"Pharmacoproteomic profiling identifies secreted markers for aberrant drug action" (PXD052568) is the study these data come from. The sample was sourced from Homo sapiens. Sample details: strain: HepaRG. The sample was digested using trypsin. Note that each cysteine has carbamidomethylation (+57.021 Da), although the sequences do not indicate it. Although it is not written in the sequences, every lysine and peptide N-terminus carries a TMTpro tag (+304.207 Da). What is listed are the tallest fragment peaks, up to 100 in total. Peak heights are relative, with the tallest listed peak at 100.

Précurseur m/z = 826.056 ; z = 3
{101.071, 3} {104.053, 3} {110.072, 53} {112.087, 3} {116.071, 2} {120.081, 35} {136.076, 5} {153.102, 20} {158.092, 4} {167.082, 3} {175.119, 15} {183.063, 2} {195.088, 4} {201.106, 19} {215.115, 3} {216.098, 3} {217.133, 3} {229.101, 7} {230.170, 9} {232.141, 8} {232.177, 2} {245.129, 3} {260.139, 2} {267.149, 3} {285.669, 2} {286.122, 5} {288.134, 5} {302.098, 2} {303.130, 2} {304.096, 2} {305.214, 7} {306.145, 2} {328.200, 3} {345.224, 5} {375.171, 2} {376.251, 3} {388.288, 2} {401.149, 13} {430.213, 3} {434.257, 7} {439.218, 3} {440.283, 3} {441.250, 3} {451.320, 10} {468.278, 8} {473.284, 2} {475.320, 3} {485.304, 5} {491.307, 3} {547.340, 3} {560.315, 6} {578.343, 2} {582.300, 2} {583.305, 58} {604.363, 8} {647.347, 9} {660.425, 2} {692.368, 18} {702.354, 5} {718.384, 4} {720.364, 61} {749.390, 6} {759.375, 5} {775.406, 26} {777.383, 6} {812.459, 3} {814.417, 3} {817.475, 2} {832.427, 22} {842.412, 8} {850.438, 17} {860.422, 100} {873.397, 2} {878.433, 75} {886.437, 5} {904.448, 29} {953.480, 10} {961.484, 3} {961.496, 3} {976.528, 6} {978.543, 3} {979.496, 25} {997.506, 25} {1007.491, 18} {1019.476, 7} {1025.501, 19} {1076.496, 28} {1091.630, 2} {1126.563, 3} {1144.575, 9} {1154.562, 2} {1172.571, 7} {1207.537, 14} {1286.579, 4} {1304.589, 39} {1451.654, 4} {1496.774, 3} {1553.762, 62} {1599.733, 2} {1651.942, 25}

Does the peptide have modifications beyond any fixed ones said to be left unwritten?
No, nothing to report.

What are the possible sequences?
YDHGTFFPMGDEGASSQIGR 99%

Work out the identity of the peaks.
y1 175.12; y2 232.14; y3 345.22; y4 473.28; y5 560.32; y6 647.35; y7 718.38; y8 775.41; y9 904.45; y10 1019.48; y11 1076.50; y12 1207.54; y13 1304.59; y14 1451.65; b1 468.28; b2 583.31; b3 720.36; b4 777.38; b5 878.43; b6 1025.50; b7 1172.57; y1-NH3 158.09; y2-NH3 215.12; y3-NH3 328.20; y9-H2O 886.44; y13-H2O 1286.58; b3-H2O 702.35; b4-H2O 759.38; b5-H2O 860.42; b6-H2O 1007.49; b7-H2O 1154.56; a1 440.28; a3 692.37; a4 749.39; a5 850.44; a6 997.51; a7 1144.58; int. HG 195.09; int. PM-CO 201.11; int. SQ 216.10; int. FP-CO 217.13; int. PM 229.10; int. FP 245.13; int. PMG 286.12; int. GTF-H2O 288.13; int. GDE 302.10; int. SSQ 303.13; int. MGD 304.10; int. GTF 306.15; int. PMGD 401.15; immonium Q 101.07; immonium M 104.05; immonium H 110.07; immonium R-NH3 112.09; immonium F 120.08; immonium Y 136.08; tag ion 305.21